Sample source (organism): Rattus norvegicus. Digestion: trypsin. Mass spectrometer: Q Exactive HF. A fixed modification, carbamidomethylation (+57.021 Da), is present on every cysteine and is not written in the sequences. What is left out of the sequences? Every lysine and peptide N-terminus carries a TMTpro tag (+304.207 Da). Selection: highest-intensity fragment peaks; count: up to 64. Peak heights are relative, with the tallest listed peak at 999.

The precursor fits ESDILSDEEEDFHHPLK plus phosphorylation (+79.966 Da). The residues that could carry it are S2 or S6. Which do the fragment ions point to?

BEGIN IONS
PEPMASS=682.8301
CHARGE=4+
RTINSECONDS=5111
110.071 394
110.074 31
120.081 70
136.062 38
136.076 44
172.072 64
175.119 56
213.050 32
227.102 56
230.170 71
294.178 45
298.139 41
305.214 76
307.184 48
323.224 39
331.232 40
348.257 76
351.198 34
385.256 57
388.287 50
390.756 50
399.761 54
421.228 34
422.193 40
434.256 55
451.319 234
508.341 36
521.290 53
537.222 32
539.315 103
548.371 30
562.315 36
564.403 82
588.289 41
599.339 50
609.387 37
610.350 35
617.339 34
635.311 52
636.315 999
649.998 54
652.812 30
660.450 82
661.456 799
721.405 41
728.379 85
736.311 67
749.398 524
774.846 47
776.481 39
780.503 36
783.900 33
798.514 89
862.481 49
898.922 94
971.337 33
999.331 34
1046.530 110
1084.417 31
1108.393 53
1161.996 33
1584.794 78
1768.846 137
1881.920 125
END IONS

S6 accounts for b2 at 521.290, b3 at 636.315 and b4 at 749.398, which S2 cannot do. The site is S6, and the peptide is written ESDILS[+79.9663]DEEEDFHHPLK.

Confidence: confident, 99%
Ions assigned: 110.071 [immonium H], 120.081 [immonium F], 305.214 [intact tag], 331.232 [y3²⁺], 399.761 [y4²⁺], 422.193 [internal FHH], 434.256 [b1], 451.319 [y1], 521.290 [b2], 537.222 [internal DFHH], 564.403 [y2], 599.339 [y7²⁺], 636.315 [b3], 661.456 [y3], 721.405 [a4], 728.379 [y9²⁺], 749.398 [b4], 780.503 [y4-H2O], 783.900 [y10-H2O²⁺], 798.514 [y4], 862.481 [b5], 1046.530 [b7-H3PO4], 1584.794 [y10], 1768.846 [y12-H3PO4], 1881.920 [y13-H3PO4]